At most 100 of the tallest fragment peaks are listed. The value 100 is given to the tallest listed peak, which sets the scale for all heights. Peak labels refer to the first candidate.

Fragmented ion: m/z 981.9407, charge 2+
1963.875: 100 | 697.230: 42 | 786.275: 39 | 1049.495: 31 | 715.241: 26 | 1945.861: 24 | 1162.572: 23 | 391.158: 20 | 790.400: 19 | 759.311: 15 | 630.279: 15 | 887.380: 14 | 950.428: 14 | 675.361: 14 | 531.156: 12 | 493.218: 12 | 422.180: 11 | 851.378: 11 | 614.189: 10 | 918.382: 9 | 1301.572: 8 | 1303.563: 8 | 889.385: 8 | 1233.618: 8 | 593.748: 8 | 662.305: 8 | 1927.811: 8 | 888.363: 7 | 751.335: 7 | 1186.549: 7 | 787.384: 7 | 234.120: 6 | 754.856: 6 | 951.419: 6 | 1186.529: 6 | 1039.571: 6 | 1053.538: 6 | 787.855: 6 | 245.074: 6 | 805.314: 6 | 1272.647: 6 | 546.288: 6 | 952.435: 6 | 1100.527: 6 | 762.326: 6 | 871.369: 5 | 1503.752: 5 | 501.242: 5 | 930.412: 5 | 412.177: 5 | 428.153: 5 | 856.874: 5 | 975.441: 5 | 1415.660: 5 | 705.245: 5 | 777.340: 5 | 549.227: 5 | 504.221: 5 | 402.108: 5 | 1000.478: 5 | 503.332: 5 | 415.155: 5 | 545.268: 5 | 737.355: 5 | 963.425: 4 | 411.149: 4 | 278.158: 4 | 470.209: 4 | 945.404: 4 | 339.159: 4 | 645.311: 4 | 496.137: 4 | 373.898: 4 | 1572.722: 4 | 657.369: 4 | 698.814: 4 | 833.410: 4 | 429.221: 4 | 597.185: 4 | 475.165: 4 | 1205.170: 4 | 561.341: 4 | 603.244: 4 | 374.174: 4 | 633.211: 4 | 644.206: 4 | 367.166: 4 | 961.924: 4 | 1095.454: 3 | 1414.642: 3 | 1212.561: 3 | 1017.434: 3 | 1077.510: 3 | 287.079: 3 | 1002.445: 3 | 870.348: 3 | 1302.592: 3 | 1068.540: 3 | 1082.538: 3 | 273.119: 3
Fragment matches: 422.180: y3, 493.218: y4, 630.279: y5, 759.311: y6, 887.380: y7, 1000.478: y8, 1186.549: y9, 1301.572: y10, 1414.642: y11, 751.335: y12^2+, 1572.722: y13, 391.158: b3, 549.227: b5, 662.305: b6, 777.340: b7, 963.425: b8, 851.378: b14^2+, 870.348: y7-NH3, 698.814: y11-H2O^2+, 945.404: b8-H2O, 234.120: a2
Rank 1: NFEASLDWLQEHAC(cam)SR
Match confidence: 0.99
Next best: none in contention
PTMs: carbamidomethylation on C14
Monoisotopic mass: 1961.8690 Da
Precursor mass error: -1.1 ppm
Protein match: Leucine--tRNA ligase, cytoplasmic (Lars1, Q8BMJ2)
Protein's organism: Mus musculus
Neutral mass: 1961.867 Da
Residues the ladder does not order: N1-E3, S15-R16

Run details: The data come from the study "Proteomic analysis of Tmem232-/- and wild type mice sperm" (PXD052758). The sample material stems from Mus musculus. Conditions of this sample: material: sperm from caudal epididymis; time: 8 weeks old; multiplexed genotypes: Tmem232 knockout and wild type. Cleavage enzyme: trypsin. The mass spectrometer was timsTOF Pro. Multiply charged fragments may be listed at their singly charged m/z, since the data were charge-deconvoluted.